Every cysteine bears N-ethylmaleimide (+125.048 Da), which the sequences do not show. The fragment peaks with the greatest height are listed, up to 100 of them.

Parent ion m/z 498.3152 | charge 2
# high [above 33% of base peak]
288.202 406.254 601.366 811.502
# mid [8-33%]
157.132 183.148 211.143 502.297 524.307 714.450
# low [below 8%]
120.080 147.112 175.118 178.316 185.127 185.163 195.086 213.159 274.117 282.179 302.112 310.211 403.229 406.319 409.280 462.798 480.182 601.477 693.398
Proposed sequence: ALPLVVDIR
Conf.: 99%
Formula: C46H82N12O12
Intensity explained: 95%
Bonds covered: 8 of 8
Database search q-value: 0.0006
Peak annotations: a2 157.132; y1 175.118; internal-LP-CO 183.148; b2 185.127; internal-LV-CO 185.163; internal-LP 211.143; internal-LV 213.159; b3 282.179; y2 288.202; internal-PLV 310.211; y3 403.229; y7++ 406.254; internal-PLVV 409.280; y8++ 462.798; y4 502.297; internal-PLVVD 524.307; y5 601.366; y6 714.450; y7 811.502

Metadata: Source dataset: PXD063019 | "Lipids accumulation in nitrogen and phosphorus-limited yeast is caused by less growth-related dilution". Species in the dataset: Yarrowia lipolytica and Rhodotorula toruloides. Conditions of this sample: strain: IFO0880; material: cells; method: label-free data-dependent acquisition, Orbitrap Fusion Lumos. Peptides were generated by digestion with trypsin. MS/MS fragmentation: HCD.